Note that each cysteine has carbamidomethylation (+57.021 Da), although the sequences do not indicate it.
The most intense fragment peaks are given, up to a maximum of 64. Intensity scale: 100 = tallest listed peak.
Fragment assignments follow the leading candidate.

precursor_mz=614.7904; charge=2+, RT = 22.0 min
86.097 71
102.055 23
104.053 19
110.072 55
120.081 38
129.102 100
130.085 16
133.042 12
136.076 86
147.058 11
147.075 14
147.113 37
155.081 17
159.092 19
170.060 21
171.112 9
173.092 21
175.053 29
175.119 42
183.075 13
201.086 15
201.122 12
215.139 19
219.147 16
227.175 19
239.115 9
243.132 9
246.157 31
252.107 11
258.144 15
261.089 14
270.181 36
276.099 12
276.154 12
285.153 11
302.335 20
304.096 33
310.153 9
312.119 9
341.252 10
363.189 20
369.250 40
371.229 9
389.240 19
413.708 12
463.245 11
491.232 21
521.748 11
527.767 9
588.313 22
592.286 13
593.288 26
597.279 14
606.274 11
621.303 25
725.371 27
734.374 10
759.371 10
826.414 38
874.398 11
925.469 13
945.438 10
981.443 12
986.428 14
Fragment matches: 102.055 immonium E | 104.053 immonium M | 110.072 immonium H | 147.058 a1 | 175.053 b1 | 175.119 y1 | 246.157 y2 | 276.099 a2 | 304.096 b2 | 363.189 y6(2+) | 413.708 y7(2+) | 463.245 y8(2+) | 527.767 y9(2+) | 588.313 y5 | 606.274 p-NH3(2+) | 725.371 y6 | 826.414 y7 | 925.469 y8
Possible sequences: {"[+43.0058]-MEVTHNVEAR": "85%"}
Molecular formula: C49H81N17O18S | Intensity explained: 30% | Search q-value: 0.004 | From protein: Pyruvate dehydrogenase (Ferredoxin/flavodoxin-dependent) (QR46_1014, A0A132NY12) | Location: 787-796 | Organism: Giardia duodenalis | Precursor neutral mass: 1227.566 Da | Order not shown by the fragments: N6-E8

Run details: Sample: Giardia duodenalis assemblage B. Sample conditions: strain: WBC6; material: trophozoites; genotype: wild type (untransfected); medium: modified TYI-S-33. Proteins were subjected to digestion with trypsin. Instrument: Q Exactive HF, HCD.